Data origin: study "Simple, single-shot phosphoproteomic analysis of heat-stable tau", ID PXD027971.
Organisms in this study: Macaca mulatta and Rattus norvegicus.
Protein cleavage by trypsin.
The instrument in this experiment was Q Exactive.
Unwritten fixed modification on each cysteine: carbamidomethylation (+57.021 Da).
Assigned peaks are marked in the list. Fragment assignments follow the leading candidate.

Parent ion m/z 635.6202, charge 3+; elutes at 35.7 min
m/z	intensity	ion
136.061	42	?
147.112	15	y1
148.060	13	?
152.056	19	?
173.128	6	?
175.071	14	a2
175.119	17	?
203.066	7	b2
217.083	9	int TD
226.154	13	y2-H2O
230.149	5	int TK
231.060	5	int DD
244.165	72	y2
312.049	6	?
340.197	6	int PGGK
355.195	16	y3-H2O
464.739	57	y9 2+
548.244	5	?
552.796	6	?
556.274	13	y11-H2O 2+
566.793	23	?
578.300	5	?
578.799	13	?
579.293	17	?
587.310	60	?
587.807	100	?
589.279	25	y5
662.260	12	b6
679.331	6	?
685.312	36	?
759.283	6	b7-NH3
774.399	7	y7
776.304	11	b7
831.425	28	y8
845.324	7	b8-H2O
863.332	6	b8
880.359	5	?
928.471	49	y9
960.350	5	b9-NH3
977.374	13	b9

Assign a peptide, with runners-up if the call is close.
DSTKDDNSNPGGKTDEPK, probability 0.99